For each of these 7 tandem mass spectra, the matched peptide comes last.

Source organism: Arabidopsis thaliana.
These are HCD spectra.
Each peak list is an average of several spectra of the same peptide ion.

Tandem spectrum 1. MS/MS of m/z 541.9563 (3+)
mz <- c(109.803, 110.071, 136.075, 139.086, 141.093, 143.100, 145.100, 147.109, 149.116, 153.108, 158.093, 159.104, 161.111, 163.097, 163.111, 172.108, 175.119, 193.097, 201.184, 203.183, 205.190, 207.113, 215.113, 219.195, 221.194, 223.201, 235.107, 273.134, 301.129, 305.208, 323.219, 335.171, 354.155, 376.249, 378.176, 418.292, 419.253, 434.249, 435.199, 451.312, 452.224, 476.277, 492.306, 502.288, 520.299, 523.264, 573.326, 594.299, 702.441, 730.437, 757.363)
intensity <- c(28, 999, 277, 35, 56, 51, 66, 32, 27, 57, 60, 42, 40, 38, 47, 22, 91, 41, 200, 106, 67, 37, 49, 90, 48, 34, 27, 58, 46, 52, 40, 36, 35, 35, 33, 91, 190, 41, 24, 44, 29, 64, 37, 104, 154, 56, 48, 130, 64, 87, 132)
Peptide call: (itraq8)-NTPLHYAAGYGR - 99%
Ion assignments: y1 +R (175.119) | y4 +GYG (452.224) | y5 +A (523.264) | y6 +A (594.299) | y7 +Y (757.363) | b1 +(itraq8)-N (419.253) | b2 +T (520.299) | b4 +PL (730.437) | b5^2 +H (434.249) | y1-NH3 (158.093) | y2-NH3 (215.113) | y3-NH3 (378.176) | y4-NH3 (435.199) | b2-H2O (502.288) | a2 (492.306) | a4 (702.441) | int YA-CO (207.113) | int YA (235.107) | int HY-CO (273.134) | int HY (301.129) | imm H (110.071) | imm Y (136.075) | intact tag (305.208)

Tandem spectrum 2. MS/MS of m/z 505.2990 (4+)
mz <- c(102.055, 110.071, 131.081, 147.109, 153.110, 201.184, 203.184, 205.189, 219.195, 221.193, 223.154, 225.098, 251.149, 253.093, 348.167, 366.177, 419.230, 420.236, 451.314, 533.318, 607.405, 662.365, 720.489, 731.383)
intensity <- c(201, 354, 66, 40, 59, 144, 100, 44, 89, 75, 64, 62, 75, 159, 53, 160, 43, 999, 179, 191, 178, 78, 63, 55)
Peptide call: (itraq8)-DIESALLDHLGVK(itraq8) - 99%
Ion assignments: y1 +K(itraq8) (451.314) | y3 +GV (607.405) | y4 +L (720.489) | b1 +(itraq8)-D (420.236) | b2 +I (533.318) | b3 +E (662.365) | b4-H2O (731.383) | int HL-CO (223.154) | int DH-CO (225.098) | int HL (251.149) | int DH (253.093) | int LDH (366.177) | imm E (102.055) | imm H (110.071)

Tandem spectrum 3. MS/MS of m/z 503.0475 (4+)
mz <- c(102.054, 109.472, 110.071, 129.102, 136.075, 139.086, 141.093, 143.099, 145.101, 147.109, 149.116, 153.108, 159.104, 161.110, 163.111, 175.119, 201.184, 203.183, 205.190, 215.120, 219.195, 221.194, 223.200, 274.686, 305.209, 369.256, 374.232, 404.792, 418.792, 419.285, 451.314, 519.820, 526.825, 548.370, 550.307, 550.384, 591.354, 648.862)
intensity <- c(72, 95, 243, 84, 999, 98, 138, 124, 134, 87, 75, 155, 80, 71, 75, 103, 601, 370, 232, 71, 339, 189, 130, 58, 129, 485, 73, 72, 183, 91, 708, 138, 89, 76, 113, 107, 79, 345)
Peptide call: (itraq8)-K(itraq8)VSEEDYVK(itraq8) - 99%
Ion assignments: y1 +K(itraq8) (451.314) | y2 +V (550.384) | b1^2 +(itraq8)-K(itraq8) (369.256) | b2^2 +V (418.792) | b4^2 +SE (526.825) | b5^2 +E (591.354) | b6^2 +D (648.862) | imm E (102.054) | imm Y (136.075) | intact tag (305.209)

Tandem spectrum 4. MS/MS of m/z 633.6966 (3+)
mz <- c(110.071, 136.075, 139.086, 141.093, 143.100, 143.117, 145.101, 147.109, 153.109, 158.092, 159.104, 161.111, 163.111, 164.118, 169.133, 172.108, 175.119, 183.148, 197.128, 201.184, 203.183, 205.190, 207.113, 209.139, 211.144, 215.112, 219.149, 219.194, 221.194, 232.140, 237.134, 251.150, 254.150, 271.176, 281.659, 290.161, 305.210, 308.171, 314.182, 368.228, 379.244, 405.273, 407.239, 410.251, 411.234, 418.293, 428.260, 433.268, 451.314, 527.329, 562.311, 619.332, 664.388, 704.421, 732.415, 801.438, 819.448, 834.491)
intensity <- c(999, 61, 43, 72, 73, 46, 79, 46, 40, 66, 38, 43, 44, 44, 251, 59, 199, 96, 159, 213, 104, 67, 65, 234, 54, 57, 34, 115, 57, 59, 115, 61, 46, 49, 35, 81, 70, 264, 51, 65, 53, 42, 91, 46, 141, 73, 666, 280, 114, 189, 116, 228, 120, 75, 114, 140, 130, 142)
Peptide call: (itraq8)-QEGLSFVGLHVPVGR - 99%
Ion assignments: y1 +R (175.119) | y2 +G (232.140) | y4 +PV (428.260) | y5 +V (527.329) | y6 +H (664.388) | y8 +GL (834.491) | b1 +(itraq8)-Q (433.268) | b2 +E (562.311) | b3 +G (619.332) | b4 +L (732.415) | b5 +S (819.448) | y1-NH3 (158.092) | y2-NH3 (215.112) | y3-NH3 (314.182) | y4-H2O (410.251) | y4-NH3 (411.234) | b5-H2O (801.438) | a1 (405.273) | a4 (704.421) | int VP-CO (169.133) | int VP (197.128) | int HV-CO (209.139) | int HV (237.134) | int LH (251.150) | int PVG (254.150) | int GLH (308.171) | int VGLH (407.239) | imm H (110.071) | intact tag (305.210)

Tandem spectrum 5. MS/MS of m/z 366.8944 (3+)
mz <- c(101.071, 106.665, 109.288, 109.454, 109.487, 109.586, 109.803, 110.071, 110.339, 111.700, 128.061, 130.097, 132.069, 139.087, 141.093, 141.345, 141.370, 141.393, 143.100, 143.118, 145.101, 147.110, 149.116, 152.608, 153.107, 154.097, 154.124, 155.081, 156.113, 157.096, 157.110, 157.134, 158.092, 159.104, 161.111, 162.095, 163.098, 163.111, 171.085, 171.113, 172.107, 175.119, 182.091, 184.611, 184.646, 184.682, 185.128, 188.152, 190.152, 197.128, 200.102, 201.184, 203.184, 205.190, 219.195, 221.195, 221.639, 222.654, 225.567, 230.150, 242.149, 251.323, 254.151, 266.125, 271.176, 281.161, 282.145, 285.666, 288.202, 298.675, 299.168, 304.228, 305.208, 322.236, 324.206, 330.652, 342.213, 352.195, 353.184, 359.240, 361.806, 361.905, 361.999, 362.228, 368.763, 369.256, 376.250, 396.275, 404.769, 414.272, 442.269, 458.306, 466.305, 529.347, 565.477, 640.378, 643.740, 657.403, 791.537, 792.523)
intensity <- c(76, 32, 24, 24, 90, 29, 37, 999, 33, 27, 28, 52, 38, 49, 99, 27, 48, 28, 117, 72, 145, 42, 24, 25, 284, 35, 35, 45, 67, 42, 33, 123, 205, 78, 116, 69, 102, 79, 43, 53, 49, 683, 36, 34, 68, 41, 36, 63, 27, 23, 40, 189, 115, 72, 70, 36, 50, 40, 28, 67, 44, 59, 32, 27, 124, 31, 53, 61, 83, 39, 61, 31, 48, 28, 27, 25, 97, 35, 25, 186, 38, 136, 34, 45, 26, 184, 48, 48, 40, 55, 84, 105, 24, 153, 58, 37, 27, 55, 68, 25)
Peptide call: (itraq8)-HQAVALR - 99%
Ion assignments: y1 +R (175.119) | y2 +L (288.202) | y3 +A (359.240) | y4 +V (458.306) | y5 +A (529.347) | y6 +Q (657.403) | b1 +(itraq8)-H (442.269) | b1^2 (221.639) | b2^2 +Q (285.666) | y1-H2O (157.110) | y1-NH3 (158.092) | y2-NH3 (271.176) | y3-NH3 (342.213) | y6-NH3 (640.378) | a1 (414.272) | int AVA (242.149) | int QAV (299.168) | imm Q (101.071) | imm H (110.071) | intact tag (305.208)

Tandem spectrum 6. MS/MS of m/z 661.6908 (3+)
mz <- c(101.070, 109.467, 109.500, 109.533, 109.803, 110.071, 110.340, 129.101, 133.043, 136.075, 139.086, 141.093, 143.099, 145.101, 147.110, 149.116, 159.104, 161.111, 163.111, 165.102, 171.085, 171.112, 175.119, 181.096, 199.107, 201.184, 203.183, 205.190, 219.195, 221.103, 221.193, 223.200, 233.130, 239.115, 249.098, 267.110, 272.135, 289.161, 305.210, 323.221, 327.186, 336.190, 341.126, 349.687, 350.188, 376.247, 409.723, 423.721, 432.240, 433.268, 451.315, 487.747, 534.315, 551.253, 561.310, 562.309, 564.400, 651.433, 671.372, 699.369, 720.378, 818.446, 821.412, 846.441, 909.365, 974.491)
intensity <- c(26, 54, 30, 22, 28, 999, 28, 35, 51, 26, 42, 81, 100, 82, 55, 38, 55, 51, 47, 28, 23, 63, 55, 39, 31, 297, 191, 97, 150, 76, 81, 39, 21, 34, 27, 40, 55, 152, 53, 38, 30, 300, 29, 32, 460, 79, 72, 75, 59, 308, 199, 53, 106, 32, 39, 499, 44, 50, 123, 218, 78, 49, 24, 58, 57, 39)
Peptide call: (itraq8)-QEHFQPTC(cam)SIK(itraq8) - 99%
Ion assignments: y1 +K(itraq8) (451.315) | y2 +I (564.400) | y3 +S (651.433) | b1 +(itraq8)-Q (433.268) | b2 +E (562.309) | b3 +H (699.369) | b3^2 (350.188) | b4 +F (846.441) | b4^2 (423.721) | b5 +Q (974.491) | b5^2 (487.747) | a2 (534.315) | a3 (671.372) | a4 (818.446) | int PT-CO (171.112) | int PT-H2O (181.096) | int PT (199.107) | int EH-CO (239.115) | int EH-H2O (249.098) | int EH (267.110) | imm Q (101.070) | imm H (110.071) | imm C(cam) (133.043) | intact tag (305.210)

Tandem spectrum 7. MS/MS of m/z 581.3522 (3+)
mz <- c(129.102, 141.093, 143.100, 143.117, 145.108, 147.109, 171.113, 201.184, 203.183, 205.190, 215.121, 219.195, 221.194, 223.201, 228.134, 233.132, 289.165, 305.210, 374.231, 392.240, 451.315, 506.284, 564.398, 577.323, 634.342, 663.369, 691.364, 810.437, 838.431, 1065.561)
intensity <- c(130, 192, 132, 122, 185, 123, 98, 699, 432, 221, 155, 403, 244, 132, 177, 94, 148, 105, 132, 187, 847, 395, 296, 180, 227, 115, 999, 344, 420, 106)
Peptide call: (itraq8)-SNAGGFLGGLIK(itraq8) - 99%
Ion assignments: y1 +K(itraq8) (451.315) | y2 +I (564.398) | b1 +(itraq8)-S (392.240) | b2 +N (506.284) | b3 +A (577.323) | b4 +G (634.342) | b5 +G (691.364) | b6 +F (838.431) | b9 +LGG (1065.561) | a5 (663.369) | a6 (810.437) | int LG-CO (143.117) | int LG (171.113) | int LGG (228.134) | intact tag (305.210)